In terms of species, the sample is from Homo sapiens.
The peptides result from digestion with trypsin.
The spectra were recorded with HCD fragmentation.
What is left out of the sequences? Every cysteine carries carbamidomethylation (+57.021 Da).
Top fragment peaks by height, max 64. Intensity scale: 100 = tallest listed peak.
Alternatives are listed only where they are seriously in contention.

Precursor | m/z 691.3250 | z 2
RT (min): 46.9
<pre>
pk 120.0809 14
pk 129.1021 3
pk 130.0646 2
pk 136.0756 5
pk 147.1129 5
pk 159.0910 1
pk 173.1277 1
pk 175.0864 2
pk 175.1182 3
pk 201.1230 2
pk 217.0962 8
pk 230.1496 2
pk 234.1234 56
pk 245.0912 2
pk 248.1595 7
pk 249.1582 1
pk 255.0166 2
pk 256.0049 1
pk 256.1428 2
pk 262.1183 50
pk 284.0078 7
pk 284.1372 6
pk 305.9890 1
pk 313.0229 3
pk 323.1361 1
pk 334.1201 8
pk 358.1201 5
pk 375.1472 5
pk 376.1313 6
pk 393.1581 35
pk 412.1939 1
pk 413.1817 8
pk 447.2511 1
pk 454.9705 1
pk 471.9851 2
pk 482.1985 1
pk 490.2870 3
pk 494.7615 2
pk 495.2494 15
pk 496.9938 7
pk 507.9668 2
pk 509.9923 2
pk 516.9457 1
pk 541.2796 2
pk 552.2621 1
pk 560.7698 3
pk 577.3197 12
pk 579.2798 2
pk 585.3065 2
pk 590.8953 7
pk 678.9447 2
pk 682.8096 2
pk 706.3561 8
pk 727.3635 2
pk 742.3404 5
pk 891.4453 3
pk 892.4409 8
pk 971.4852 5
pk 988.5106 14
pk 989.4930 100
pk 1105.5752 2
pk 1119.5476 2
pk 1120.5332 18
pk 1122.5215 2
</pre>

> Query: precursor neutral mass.
Evaluating 2 × (m/z − 1.00728) gives 1380.635 Da.

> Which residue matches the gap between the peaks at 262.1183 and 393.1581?
The difference is 131.0398, which corresponds to methionine (M), residue mass 131.0405.

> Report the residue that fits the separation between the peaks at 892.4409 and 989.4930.
The difference is 97.0521, which corresponds to proline (P), residue mass 97.0528.

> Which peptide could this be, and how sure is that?
NFMPWQ(+0.98)SLETK
Certainty: almost certain

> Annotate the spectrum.
120.0809 [imm. F], 129.1021 [y1-H2O], 147.1129 [y1], 159.0910 [imm. W], 173.1277 [SL-CO internal], 201.1230 [SL internal], 230.1496 [y2-H2O], 234.1234 [a2], 245.0912 [b2-NH3], 248.1595 [y2], 256.1428 [PW-CO internal], 262.1183 [b2], 284.1372 [PW internal], 375.1472 [b3-H2O], 376.1313 [b3-NH3], 393.1581 [b3], 413.1817 [PWQ(+0.98) internal], 490.2870 [y4], 495.2494 [y8(2+)], 552.2621 [y9-NH3(2+)], 560.7698 [y9(2+)], 577.3197 [y5], 682.8096 [prec-NH3(2+)], 706.3561 [y6], 742.3404 [PWQ(+0.98)SLE internal], 892.4409 [y7], 971.4852 [y8-H2O], 989.4930 [y8], 1120.5332 [y9]

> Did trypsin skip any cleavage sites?
Zero missed sites.